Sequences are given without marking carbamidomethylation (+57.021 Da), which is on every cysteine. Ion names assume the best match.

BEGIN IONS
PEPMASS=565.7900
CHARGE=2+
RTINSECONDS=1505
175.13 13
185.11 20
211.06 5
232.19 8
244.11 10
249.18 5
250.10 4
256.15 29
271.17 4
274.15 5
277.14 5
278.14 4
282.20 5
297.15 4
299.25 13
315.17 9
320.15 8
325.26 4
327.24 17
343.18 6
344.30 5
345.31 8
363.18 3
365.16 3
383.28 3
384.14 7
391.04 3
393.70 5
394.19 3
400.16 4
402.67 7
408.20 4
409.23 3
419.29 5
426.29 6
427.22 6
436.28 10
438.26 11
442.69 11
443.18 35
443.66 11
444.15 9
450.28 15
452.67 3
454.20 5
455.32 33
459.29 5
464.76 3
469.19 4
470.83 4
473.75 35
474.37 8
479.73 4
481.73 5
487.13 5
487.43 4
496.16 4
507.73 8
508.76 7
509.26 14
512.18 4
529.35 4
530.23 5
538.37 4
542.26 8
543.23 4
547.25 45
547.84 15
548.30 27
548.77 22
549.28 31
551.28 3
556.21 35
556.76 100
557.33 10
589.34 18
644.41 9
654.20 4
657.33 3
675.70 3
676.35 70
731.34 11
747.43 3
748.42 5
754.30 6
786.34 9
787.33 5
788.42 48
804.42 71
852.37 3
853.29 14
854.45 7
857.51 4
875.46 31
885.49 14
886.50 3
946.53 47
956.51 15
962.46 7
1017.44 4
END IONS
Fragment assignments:
ion	m/z
y1 +R	175.13
y2 +V	274.15
y3 +A	345.31
y4 +E	474.37
y5 +D	589.34
y6 +S	676.35
y7 +Q	804.42
y8 +A	875.46
y9 +A	946.53
y9²⁺	473.75
y10 +A	1017.44
y10²⁺	509.26
b2 +LA	185.11
b3 +A	256.15
b4 +A	327.24
b5 +Q	455.32
b6 +S	542.26
b7 +D	657.33
b8 +E	786.34
b10 +AV	956.51
a4	299.25
b5-NH3 or y8²⁺	438.26
precursor-H2O²⁺	556.76
b6 M+1	543.23
Interpretation: LAAAQSDEAVR
Confidence: 99%
Mods: none | Monoisotopic mass: 1129.5728 Da | Precursor mass error: -6.5 ppm | Explained intensity: 47% | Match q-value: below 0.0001 | Precursor neutral mass: 1129.565 Da

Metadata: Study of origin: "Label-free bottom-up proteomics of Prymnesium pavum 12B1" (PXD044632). The sample is from Prymnesium parvum. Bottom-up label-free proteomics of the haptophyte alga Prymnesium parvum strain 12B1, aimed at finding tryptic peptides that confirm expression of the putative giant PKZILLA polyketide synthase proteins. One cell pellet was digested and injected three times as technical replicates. Conditions of this sample: strain: 12B1; material: lyophilized cell pellet; extract: tryptic peptides (urea/SDS lysate). Protease used: trypsin. MS2 spectra: CID, acquired on Orbitrap Fusion. MS2 resolution: low (0.5 m/z tolerance).